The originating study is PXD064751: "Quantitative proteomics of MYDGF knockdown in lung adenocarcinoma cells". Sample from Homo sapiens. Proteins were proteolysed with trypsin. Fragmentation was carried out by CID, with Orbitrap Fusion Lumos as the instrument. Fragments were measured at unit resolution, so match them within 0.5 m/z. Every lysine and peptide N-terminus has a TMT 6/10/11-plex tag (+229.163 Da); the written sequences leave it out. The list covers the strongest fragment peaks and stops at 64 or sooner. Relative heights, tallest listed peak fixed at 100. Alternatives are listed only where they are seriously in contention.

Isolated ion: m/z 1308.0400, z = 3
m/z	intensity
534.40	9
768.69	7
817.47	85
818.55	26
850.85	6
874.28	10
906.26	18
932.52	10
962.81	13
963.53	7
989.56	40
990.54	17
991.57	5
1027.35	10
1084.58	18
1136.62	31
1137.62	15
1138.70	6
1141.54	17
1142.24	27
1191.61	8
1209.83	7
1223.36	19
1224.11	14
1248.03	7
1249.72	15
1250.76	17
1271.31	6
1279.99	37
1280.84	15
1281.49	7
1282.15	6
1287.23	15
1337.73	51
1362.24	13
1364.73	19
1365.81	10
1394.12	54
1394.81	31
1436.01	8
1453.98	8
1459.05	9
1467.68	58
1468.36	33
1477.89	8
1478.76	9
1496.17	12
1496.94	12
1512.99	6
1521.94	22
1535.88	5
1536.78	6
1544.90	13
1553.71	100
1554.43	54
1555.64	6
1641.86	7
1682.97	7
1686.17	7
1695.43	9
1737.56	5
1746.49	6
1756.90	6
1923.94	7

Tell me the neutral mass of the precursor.
With 1.00728 as the proton mass, (m/z − 1.00728) × 3 = 3921.098 Da.

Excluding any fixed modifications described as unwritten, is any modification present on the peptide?
Yes - oxidation on M6.

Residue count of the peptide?
Length: 28 residues.

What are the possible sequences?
{"KILLEM[+15.9949]GEFFQIQDDYLDLFGDPSVTGK": "secure, 99%"}

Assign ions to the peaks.
y3 = 534.40; b9^2+ = 768.69; y6 = 817.47; y6 isotope = 818.55; b11^2+ = 906.26; y7 = 932.52; b12^2+ = 962.81; y8 = 989.56; y8 isotope = 990.54; b14^2+ = 1084.58; y9 = 1136.62; y9 isotope = 1137.62; b15^2+ = 1141.54; b16^2+ = 1223.36; y10 = 1249.72; b17^2+ = 1279.99; y11 = 1364.73; y11 isotope = 1365.81; b19^2+ = 1394.12; b20^2+ = 1467.68; y12 = 1477.89; y12 isotope = 1478.76; b21^2+ = 1496.17; b9 = 1535.88; b9 isotope = 1536.78; b22^2+ = 1553.71; b10 = 1682.97

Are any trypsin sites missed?
The sequence shows 1: after K1.

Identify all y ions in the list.
y3, y6, y7, y8, y9, y10, y11 and y12.

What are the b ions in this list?
b9, b10, b11, b12, b14, b15, b16, b17, b19, b20, b21 and b22.

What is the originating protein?
Farnesyl pyrophosphate synthase (FDPS, P14324), residues 296 to 323.